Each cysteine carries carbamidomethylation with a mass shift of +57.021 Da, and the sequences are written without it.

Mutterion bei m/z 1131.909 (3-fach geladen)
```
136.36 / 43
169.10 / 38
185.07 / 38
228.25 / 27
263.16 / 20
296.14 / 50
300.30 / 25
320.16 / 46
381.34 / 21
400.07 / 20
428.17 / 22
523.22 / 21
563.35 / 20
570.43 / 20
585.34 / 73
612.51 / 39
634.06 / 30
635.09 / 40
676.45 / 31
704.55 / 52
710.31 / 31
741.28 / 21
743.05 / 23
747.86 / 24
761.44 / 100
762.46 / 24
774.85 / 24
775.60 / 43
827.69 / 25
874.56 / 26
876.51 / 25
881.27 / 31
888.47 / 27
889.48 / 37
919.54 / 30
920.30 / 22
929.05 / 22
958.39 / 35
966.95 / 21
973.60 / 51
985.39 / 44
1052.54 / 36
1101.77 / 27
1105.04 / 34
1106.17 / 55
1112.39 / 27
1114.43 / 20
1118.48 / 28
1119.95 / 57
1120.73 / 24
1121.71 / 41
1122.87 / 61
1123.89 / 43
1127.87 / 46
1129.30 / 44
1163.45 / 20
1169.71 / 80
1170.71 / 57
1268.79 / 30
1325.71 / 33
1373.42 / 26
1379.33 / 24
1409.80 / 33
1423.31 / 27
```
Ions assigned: 704.55 y6, 761.44 y7 +G, 381.34 y7^2, 874.56 y8 +I, 973.60 y9 +V, 1169.71 y11 +PV, 1268.79 y12 +V, 635.09 y12^2, 1325.71 y13 +G, 612.51 b6, 775.60 b7 +Y, 888.47 b8 +L, 136.36 imm Y, 762.46 y7 isotope, 1170.71 y11 isotope
Top hit: VLPCAAYLDGQYGIDGLYVGVPVVIGEN[+0.9840]GVER
Conf.: low
Observed mass: 3392.705 Da

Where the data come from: Origin (species): Methylorubrum extorquens PA1. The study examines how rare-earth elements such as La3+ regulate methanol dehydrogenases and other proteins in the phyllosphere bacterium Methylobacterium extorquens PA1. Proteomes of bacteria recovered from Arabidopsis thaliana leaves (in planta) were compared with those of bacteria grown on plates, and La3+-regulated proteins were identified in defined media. Sample details: strain: PA1; material: bacterial cells. Protein digestion was performed with trypsin. Acquisition details: instrument Orbitrap Fusion, fragmentation HCD. Fragment tolerance: 0.5 m/z.